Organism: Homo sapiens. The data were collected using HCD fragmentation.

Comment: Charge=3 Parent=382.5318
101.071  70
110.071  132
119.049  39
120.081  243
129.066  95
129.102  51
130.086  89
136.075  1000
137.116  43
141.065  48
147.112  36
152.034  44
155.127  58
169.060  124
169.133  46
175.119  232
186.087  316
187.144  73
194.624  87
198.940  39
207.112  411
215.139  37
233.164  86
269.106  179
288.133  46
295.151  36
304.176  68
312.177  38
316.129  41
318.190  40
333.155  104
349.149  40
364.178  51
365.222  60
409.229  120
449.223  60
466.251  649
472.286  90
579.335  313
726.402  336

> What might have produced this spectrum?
{"AYGQFIGPHR": "almost certain, 99%"}

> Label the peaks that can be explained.
136.075 Y immonium, 466.251 y(4), 207.112 a(2), 726.402 y(6), 186.087 int GQ, 579.335 y(5), 120.081 F immonium, 175.119 y(1), 110.071 H immonium, 409.229 y(3), 333.155 int GQF, 101.071 Q immonium, 449.223 y(4)-NH3, 349.149 int YGQ, 312.177 y(2), 295.151 y(2)-NH3

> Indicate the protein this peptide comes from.
Thioredoxin reductase 1, cytoplasmic (TXNRD1, Q16881), residues 280 to 289.

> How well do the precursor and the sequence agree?
The calculated m/z is 382.5332, so the error is -3.7 ppm.

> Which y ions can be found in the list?
y1, y2, y3, y4, y5 and y6.